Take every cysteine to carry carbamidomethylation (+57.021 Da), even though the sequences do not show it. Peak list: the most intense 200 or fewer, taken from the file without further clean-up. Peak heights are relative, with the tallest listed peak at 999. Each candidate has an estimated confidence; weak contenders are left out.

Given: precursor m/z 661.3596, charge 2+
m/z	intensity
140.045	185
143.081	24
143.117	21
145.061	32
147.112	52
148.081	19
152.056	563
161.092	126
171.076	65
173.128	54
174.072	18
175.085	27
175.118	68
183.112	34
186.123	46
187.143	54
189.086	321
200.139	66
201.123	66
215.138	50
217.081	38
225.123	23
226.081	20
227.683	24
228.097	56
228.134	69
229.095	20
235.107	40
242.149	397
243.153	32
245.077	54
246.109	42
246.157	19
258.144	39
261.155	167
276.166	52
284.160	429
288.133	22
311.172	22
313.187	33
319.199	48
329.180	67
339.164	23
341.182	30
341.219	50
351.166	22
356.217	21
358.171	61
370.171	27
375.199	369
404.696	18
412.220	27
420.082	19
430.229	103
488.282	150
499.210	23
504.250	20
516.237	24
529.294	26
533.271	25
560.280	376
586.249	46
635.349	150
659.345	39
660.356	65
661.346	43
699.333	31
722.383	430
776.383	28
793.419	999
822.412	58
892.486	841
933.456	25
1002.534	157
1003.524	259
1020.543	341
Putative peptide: TSIQVASFLNNK
How sure: 99%
Calculated monoisotopic mass: 1320.7038 Da
Backbone bonds with an ion: 10 of 11
Source protein: Transcription initiation factor TFIID subunit 5 (CELE_K09E9.3, A0A5E4LZ74)
Residues: 179-190
Residues the ladder does not order: T1-S2
Fragment annotation: 147.112: y1 | 161.092: a2 | 171.076: b2-H2O | 173.128: int SI-CO | 183.112: int SI-H2O | 189.086: b2 | 200.139: int QV-CO | 201.123: int SI | 228.134: int QV | 229.095: int NN | 235.107: int SF | 242.149: int IQ | 243.153: int IQ+i | 258.144: int VAS | 261.155: y2 | 284.160: b3-H2O | 311.172: int SIQ-H2O | 329.180: int SIQ | 341.219: int IQV | 358.171: y3-NH3 | 375.199: y3 | 412.220: b4-H2O | 430.229: b4 | 488.282: y4 | 529.294: b5 | 635.349: y5 | 722.383: y6 | 776.383: y7-NH3 | 793.419: y7 | 892.486: y8 | 1002.534: y9-H2O | 1003.524: y9-NH3 | 1020.543: y9

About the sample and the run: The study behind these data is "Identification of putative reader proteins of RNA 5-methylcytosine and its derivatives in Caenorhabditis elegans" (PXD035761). Origin (species): Caenorhabditis elegans. The proteins underwent trypsin digestion. Instrument used: Q Exactive. Charge deconvolution was applied to those fragments whose charge was readable.